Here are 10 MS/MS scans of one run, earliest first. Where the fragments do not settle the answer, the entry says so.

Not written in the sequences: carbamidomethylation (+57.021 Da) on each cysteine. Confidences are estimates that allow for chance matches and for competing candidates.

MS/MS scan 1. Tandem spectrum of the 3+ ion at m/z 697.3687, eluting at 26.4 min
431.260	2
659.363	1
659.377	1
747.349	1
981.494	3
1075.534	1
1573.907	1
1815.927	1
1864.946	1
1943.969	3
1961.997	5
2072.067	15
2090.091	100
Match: KPANIETSSFNNKVEGVQK
Confidence: 90%
Formula: C90H148N26O31
Backbone bonds with an ion: 7 of 18
Interpreted peaks:
* 431.260 = y4
* 659.377 = y6
* 1864.946 = y17
* 1961.997 = y18
* 981.494 = y18(2+)
* 1075.534 = b10
* 1815.927 = b17
* 1943.969 = b18
* 2090.091 = precursor

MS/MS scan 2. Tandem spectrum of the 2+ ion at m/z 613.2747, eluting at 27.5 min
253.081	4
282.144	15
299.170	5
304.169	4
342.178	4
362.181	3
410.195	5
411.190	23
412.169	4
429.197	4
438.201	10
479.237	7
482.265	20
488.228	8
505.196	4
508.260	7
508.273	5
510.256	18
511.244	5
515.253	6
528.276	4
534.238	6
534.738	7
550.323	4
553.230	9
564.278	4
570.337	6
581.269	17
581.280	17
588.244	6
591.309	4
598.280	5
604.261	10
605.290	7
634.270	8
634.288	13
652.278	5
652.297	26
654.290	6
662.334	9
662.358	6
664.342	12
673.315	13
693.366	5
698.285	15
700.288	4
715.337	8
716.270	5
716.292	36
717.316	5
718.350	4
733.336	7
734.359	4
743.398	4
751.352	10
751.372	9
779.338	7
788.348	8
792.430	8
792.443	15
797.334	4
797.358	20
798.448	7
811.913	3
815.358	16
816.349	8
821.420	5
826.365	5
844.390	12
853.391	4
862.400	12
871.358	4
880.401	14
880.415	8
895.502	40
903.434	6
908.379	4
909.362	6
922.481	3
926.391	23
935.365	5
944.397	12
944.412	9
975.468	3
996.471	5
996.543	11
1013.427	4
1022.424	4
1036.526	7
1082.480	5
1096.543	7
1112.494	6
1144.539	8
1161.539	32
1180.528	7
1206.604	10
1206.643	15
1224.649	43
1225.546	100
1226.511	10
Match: ADIE(-18.01)VYDM(+15.99)SGK
Confidence: 45%
Alternatives: AD(-18.01)IEVYDM(+15.99)SGK (confidence 40%); none of these (confidence 15%)
Interpreted peaks (top candidate):
* 438.201 = y4
* 553.230 = y5
* 716.292 = y6
* 815.358 = y7
* 926.391 = y8
* 411.190 = b4
* 510.256 = b5
* 673.315 = b6
* 788.348 = b7
* 935.365 = b8
* 1022.424 = b9
* 652.297 = y6-CH4SO
* 698.285 = y6-H2O
* 797.358 = y7-H2O
* 862.400 = y8-CH4SO
* 908.379 = y8-H2O
* 909.362 = y8-NH3
* 511.244 = y9-H2O(2+)
* 282.144 = b3-H2O
* 604.261 = precursor-H2O(2+)
* 1225.546 = precursor

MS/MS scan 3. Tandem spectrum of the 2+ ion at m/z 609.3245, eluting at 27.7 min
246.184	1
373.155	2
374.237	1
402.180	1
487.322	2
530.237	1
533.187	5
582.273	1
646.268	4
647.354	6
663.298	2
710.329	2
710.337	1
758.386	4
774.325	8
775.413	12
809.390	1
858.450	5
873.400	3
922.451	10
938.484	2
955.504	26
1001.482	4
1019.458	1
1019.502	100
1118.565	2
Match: VVPM(+15.99)QCLQVK
Confidence: 99%
Formula: C52H92N14O15S2
Backbone bonds with an ion: 8 of 9
Interpreted peaks:
* 246.184 = y2
* 374.237 = y3
* 487.322 = y4
* 647.354 = y5
* 775.413 = y6
* 922.451 = y7
* 1019.502 = y8
* 1118.565 = y9
* 758.386 = y6-NH3
* 858.450 = y7-CH4SO
* 955.504 = y8-CH4SO
* 373.155 = PM(+15.99)Q internal
* 402.180 = QCL internal
* 530.237 = QCLQ internal
* 533.187 = PM(+15.99)QC internal
* 646.268 = PM(+15.99)QCL internal
* 774.325 = PM(+15.99)QCLQ internal

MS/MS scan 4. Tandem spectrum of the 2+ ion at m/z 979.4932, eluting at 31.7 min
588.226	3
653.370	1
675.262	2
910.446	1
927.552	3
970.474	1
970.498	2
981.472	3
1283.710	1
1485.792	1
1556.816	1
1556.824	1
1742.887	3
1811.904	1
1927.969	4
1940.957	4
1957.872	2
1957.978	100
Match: SQADADSGPTTPEIEALKK
Confidence: 90%
Formula: C82H136N22O33
Backbone bonds with an ion: 6 of 18
Interpreted peaks:
* 927.552 = y8
* 1283.710 = y12
* 1485.792 = y14
* 1556.816 = y15
* 1742.887 = y17
* 588.226 = b6
* 675.262 = b7
* 970.474 = precursor-H2O(2+)
* 1957.978 = precursor

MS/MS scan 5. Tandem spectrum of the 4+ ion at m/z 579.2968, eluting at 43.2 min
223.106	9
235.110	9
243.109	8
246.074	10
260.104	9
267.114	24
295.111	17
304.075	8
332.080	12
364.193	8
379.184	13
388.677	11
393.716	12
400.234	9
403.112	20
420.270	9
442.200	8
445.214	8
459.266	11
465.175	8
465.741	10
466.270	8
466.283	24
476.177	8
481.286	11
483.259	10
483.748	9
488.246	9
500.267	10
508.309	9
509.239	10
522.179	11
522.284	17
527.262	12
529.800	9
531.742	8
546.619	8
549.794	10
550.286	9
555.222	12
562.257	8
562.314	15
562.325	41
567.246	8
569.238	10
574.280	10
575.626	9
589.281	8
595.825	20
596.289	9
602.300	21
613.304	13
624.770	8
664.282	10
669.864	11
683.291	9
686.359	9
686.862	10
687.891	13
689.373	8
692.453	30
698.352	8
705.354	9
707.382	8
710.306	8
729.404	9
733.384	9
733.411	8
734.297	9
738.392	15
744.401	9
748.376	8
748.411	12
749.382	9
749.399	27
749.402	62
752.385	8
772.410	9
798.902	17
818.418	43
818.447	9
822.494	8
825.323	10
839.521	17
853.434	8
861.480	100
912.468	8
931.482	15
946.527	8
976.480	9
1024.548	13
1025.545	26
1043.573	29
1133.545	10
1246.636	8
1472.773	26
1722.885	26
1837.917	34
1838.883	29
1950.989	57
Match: ISYLDSYTKDN(+0.98)SSFILYKR
Confidence: 90%
Formula: C106H160N24O34
Backbone bonds with an ion: 10 of 18
Interpreted peaks:
* 466.283 = y3
* 692.453 = y5
* 839.521 = y6
* 420.270 = y6(2+)
* 686.359 = y11(2+)
* 1472.773 = y12
* 818.418 = y13(2+)
* 1722.885 = y14
* 1837.917 = y15
* 613.304 = y15(3+)
* 1950.989 = y16
* 705.354 = y17(3+)
* 364.193 = b3
* 562.325 = y4-NH3
* 822.494 = y6-NH3
* 853.434 = y14-NH3(2+)
* 459.266 = b4-H2O
* 574.280 = b5-H2O
* 527.262 = b9-H2O(2+)
* 686.862 = y11(2+)+i

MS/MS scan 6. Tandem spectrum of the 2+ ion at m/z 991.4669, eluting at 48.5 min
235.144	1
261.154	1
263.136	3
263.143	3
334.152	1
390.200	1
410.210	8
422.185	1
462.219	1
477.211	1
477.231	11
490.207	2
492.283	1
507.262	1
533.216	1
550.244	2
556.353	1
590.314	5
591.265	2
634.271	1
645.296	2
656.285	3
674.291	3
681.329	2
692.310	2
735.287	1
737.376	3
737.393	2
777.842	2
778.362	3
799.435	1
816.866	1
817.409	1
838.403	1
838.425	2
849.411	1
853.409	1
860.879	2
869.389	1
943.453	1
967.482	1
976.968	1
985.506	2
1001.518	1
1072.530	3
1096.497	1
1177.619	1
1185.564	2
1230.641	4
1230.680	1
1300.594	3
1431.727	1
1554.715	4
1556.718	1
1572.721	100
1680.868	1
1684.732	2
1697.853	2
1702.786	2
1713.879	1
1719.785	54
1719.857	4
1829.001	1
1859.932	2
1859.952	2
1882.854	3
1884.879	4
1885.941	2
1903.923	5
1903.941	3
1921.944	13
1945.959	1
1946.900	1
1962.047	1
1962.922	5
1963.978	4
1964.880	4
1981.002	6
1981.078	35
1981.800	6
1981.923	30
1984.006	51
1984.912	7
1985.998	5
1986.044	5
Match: VYFPSSN(+0.98)NSFTFISENK
Confidence: 50%
Alternatives: VYFPSSNN(+0.98)SFTFISENK (confidence 50%)
Interpreted peaks (top candidate):
* 261.154 = y2
* 390.200 = y3
* 477.231 = y4
* 590.314 = y5
* 737.376 = y6
* 838.425 = y7
* 985.506 = y8
* 1072.530 = y9
* 1572.721 = y14
* 1719.785 = y15
* 1882.854 = y16
* 263.136 = b2
* 410.210 = b3
* 507.262 = b4
* 681.329 = b6
* 967.482 = y8-H2O
* 1554.715 = y14-H2O
* 778.362 = y14-NH3(2+)
* 1702.786 = y15-NH3
* 235.144 = a2
* 1981.923 = precursor

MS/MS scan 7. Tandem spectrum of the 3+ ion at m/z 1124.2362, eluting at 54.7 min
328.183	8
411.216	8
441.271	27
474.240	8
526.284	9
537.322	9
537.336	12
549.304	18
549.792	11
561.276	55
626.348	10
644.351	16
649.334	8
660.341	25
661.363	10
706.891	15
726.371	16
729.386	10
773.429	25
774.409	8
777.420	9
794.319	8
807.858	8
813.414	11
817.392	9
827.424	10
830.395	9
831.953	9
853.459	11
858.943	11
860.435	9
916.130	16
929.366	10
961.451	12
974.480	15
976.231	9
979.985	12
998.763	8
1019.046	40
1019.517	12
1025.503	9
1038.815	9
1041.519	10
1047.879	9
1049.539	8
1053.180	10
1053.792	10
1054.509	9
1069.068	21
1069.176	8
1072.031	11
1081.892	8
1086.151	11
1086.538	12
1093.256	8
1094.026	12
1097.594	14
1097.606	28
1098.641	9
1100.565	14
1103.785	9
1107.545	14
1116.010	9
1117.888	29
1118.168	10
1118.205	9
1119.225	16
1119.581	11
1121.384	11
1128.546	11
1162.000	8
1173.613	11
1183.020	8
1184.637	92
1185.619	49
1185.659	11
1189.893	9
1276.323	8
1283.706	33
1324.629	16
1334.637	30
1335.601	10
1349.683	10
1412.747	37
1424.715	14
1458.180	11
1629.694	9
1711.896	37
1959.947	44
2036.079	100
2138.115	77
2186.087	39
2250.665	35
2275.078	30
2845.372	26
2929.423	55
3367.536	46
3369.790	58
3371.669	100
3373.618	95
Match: DVLISTGSNSCVTPNISNVQ(+0.98)VSPNLLVSNANR
Confidence: 80%
Alternatives: DVLISTGSNSCVTPN(+0.98)ISNVQVSPNLLVSNANR (confidence 5%); none of these (confidence 15%)
Interpreted peaks (top candidate):
* 474.240 = y4
* 561.276 = y5
* 660.341 = y6
* 773.429 = y7
* 1097.606 = y10
* 549.304 = y10(2+)
* 1184.637 = y11
* 1283.706 = y12
* 1412.747 = y13
* 1019.046 = y19(2+)
* 2138.115 = y20
* 328.183 = b3
* 441.271 = b4
* 974.480 = b10
* 1334.637 = b13
* 537.336 = PNLLV internal

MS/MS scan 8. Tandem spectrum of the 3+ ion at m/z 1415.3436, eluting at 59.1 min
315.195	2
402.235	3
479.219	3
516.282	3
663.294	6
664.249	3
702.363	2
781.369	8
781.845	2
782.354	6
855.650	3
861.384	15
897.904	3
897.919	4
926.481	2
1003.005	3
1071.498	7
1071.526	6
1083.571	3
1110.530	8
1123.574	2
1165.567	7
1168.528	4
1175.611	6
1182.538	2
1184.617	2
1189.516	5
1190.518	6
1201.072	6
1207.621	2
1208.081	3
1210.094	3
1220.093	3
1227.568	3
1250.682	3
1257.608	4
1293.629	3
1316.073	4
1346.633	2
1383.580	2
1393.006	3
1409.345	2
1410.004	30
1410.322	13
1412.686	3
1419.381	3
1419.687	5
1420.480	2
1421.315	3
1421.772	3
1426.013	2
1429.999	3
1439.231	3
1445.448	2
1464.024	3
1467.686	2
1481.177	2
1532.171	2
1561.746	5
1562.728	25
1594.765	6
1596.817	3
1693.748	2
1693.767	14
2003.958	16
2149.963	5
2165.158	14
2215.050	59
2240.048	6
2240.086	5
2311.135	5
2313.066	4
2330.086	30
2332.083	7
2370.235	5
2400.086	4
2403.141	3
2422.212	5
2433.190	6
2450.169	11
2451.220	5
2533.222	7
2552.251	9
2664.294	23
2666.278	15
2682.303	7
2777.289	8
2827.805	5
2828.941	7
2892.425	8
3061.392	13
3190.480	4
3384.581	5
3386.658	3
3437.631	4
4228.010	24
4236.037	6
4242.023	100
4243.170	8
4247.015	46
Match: YQWGQPTPLITQSDDIANPNPITMPLYN(+0.98)GNNSWNSPAK
Confidence: 65%
Alternatives: YQWGQPTPLITQSDDIANPNPITMPLYNGNN(+0.98)SWNSPAK (confidence 10%); YQWGQPTPLITQSDDIANPNPITMPLYNGN(+0.98)NSWNSPAK (confidence 10%)
Interpreted peaks (top candidate):
* 402.235 = y4
* 516.282 = y5
* 702.363 = y6
* 1189.516 = y11
* 1562.728 = y14
* 1693.767 = y15
* 897.904 = y16(2+)
* 2330.086 = y21
* 1165.567 = y21(2+)
* 1201.072 = y22(2+)
* 1257.608 = y23(2+)
* 663.294 = b5
* 861.384 = b7
* 1071.526 = b9
* 1184.617 = b10
* 2240.048 = b20
* 2450.169 = b22
* 2682.303 = b24
* 2892.425 = b26
* 2313.066 = y21-NH3
* 2433.190 = b22-NH3
* 2533.222 = b23-H2O
* 2664.294 = b24-H2O
* 3437.631 = b31-H2O
* 2422.212 = a22
* 1409.345 = precursor-H2O(3+)
* 1190.518 = y11+i

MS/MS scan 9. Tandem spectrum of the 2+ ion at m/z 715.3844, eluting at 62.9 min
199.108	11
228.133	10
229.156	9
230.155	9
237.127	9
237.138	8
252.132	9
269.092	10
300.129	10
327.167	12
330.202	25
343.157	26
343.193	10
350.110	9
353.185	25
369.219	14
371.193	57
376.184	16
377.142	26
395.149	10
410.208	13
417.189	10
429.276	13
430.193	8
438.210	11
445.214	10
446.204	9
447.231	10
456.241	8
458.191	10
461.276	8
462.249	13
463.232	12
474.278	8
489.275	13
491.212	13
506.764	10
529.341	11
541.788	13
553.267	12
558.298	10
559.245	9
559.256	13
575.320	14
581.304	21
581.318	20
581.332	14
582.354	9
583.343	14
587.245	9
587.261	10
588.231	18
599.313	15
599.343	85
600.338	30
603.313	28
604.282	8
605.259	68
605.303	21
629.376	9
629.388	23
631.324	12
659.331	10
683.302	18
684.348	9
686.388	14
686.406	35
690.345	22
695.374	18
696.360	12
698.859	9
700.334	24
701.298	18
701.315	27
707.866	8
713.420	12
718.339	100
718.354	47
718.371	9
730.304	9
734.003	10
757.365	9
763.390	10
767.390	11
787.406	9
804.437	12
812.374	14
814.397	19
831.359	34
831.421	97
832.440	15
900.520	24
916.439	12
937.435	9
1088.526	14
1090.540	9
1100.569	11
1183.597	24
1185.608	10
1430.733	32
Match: INDFLDIPTATPL
Confidence: 99%
Formula: C66H104N14O21
Backbone bonds with an ion: 7 of 12
Interpreted peaks:
* 229.156 = y2
* 330.202 = y3
* 599.343 = y6
* 228.133 = b2
* 343.157 = b3
* 603.313 = b5
* 718.339 = b6
* 831.421 = b7
* 1100.569 = b10
* 581.332 = y6-H2O
* 700.334 = b6-H2O
* 701.315 = b6-NH3
* 814.397 = b7-NH3
* 1183.597 = b11-H2O
* 575.320 = a5
* 690.345 = a6
* 371.193 = PTAT internal
* 376.184 = DFL internal
* 377.142 = NDF internal
* 491.212 = DFLD internal

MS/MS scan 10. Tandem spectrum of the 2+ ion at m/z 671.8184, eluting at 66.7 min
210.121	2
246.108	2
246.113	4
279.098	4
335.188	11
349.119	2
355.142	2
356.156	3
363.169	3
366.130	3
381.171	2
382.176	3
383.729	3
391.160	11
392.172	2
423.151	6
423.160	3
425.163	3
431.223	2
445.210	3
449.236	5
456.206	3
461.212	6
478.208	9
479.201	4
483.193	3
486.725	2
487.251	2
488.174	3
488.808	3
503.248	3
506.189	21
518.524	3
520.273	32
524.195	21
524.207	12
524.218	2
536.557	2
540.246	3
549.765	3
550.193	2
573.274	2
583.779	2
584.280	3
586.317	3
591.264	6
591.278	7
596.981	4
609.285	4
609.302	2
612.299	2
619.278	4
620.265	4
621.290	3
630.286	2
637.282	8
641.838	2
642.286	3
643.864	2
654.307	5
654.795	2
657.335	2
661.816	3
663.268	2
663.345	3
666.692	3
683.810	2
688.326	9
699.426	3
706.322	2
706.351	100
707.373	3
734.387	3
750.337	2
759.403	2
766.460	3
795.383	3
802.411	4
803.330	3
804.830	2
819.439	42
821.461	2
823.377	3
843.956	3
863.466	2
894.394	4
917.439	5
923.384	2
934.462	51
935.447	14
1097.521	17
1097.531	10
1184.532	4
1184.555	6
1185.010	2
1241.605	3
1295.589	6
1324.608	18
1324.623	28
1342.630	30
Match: TGSYDIWANTSK
Confidence: 99%
Formula: C59H87N15O21
Backbone bonds with an ion: 9 of 11
Interpreted peaks:
* 335.188 = y3
* 449.236 = y4
* 520.273 = y5
* 706.351 = y6
* 819.439 = y7
* 934.462 = y8
* 1097.521 = y9
* 1184.555 = y10
* 621.290 = y11(2+)
* 246.108 = b3
* 524.195 = b5
* 637.282 = b6
* 823.377 = b7
* 894.394 = b8
* 431.223 = y4-H2O
* 503.248 = y5-NH3
* 802.411 = y7-NH3
* 917.439 = y8-NH3
* 583.779 = y10-H2O(2+)
* 584.280 = y10-NH3(2+)
* 612.299 = y11-H2O(2+)
* 391.160 = b4-H2O
* 506.189 = b5-H2O
* 619.278 = b6-H2O
* 609.285 = a6
* 1342.630 = precursor
* 279.098 = YD internal
* 366.130 = SYD internal
* 423.151 = GSYD internal

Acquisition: Biological source: Chryseobacterium nematophagum. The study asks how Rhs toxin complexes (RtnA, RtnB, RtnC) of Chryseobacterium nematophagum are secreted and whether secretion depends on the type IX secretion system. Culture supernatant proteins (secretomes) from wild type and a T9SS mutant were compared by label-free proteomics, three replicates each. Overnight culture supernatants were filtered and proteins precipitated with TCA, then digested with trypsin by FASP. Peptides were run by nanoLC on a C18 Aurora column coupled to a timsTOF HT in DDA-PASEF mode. Sample details: material: culture supernatant (secreted proteins); genotype: wild type; time: overnight culture; extract: TCA precipitation. Digestion protease: trypsin. Mass spectrometer used: timsTOF HT.